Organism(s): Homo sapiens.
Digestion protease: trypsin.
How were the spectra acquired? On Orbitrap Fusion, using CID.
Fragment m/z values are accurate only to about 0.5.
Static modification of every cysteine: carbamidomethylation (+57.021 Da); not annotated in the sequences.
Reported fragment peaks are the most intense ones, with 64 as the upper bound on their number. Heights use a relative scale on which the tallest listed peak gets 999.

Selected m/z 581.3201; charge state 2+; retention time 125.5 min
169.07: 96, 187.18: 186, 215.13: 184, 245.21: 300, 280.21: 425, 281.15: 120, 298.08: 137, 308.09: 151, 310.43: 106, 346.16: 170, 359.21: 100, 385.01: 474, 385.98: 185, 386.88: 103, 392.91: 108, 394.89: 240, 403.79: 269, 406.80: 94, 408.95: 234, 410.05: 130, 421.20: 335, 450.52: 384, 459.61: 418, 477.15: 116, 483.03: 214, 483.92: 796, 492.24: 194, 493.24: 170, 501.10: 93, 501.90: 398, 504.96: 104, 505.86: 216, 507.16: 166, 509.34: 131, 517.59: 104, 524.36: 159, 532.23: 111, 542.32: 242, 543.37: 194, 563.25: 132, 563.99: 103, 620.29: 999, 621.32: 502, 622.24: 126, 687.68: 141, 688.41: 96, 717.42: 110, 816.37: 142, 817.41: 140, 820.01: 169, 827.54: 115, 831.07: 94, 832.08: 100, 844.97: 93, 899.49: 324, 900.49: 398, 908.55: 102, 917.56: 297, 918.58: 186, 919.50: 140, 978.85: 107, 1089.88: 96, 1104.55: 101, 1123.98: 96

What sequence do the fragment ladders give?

Neutral mass 1160.626 Da (precursor m/z 581.3201, 2+).

y series read C-terminus first; origin at water plus a proton (19.018):
y2 245.21: +226.19 = a gap, perhaps E + P, or L/I + L/I
y3 346.16: +100.95 = T
y5 542.32: +196.16 = a gap, perhaps P + V
Spacing between the final y ion and MH+: 619.31 = a gap that this step does not resolve

Here is the b series, read from the N-terminus and starting from a proton (1.007):
b2 308.09: +307.08 = a gap, perhaps C(+57.02) + F, or C(+57.02) + M(+15.99)
b3 421.20: +113.11 = L/I
b4 492.24: +71.04 = A
b5 620.29: +128.05 = K/Q
b6 717.42: +97.13 = P
b7 816.37: +98.95 = V
b8 917.56: +101.19 = T
How far from the last b ion to MH+ minus water? 226.06 = a gap, perhaps E + P, or L/I + L/I

Reading, N- to C-terminus: <gap 307.08>LA(K/Q)PVT<gap 226.19> (unresolved stretches are given as masses). I and L are not distinguished.

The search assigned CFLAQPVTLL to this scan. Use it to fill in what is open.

The gap of 307.08 is C[Carbamidomethyl]F, calculated 307.099.
The gap of 226.19 is LL, calculated 226.168.
Total: 1160.626 Da calculated, 1160.626 Da from the precursor.

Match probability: 0.99
Ions assigned: 245.21 y2; 280.21 a2; 308.09 b2; 346.16 y3; 421.20 b3; 492.24 b4; 524.36 y5-H2O; 542.32 y5; 620.29 b5; 621.32 b5 isotope; 717.42 b6; 816.37 b7; 899.49 b8-H2O; 900.49 b8-NH3; 917.56 b8; 918.58 b8 isotope